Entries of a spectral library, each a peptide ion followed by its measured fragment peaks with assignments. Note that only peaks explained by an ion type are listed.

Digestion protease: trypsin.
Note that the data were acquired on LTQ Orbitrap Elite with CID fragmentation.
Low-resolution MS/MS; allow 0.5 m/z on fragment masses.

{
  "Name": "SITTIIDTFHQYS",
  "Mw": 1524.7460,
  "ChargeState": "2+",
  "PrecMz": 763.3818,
  "productMz": [711.2, 1010.6, 498.3, 897.5, 992.6, 629.6, 663.6, 534.4, 516.3, 681.5, 782.4, 879.5, 974.7, 1257.8],
  "h": [100, 90, 64, 62, 43, 39, 34, 33, 27, 26, 24, 22, 18, 18],
  "ann": ["b12 2+ or y12-H2O 2+", "y8", "b5-H2O", "y7", "b9", "b6 or b11 2+", "y11 2+", "y4", "b5 or y4-H2O", "y5", "y6", "y7-H2O", "b9-H2O", "b11"]
}
Assignment confidence: 0.99

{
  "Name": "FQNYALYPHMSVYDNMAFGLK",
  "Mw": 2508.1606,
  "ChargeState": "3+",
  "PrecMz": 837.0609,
  "productMz": [1117.8, 979.3, 805.6, 887.2, 1060.8, 943.7, 757.1, 1058.6, 780.4, 1244.7, 276.2, 1059.7, 553.3, 895.6, 1609.9, 1245.7, 900.5, 1610.9],
  "h": [100, 51, 47, 44, 28, 23, 21, 9, 7, 6, 6, 5, 4, 4, 4, 4, 4, 3],
  "ann": ["y19 2+", "y17 2+", "y14 2+", "y15 2+", "y18 2+", "y16 2+", "y13 2+", "y9", "y7", "y11", "b2", "y9 M+1", "b4", "y8", "y14", "y11 M+1", "b7", "y14 M+1"]
}
Assignment confidence: 0.99

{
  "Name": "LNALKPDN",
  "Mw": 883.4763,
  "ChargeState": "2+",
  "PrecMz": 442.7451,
  "productMz": [657.3, 473.2, 586.3, 228.1, 299.1, 395.2, 771.3, 345.1, 658.4, 211.1, 386.3, 752.5, 474.2, 455.3, 639.3, 200.1, 281.2, 396.4, 587.3, 540.4, 394.2],
  "h": [100, 63, 51, 39, 22, 17, 16, 15, 12, 11, 9, 6, 5, 5, 4, 4, 4, 4, 3, 3, 3],
  "ann": ["y6", "y4", "y5", "b2", "b3", "b4-NH3", "y7", "y3", "y6 M+1", "b2-NH3", "y7 2+", "b7", "y4 M+1", "y4-H2O", "y6-H2O", "a2", "b3-H2O", "b4-NH3 M+1", "y5 M+1", "b5", "b4-H2O"]
}
Assignment confidence: 0.99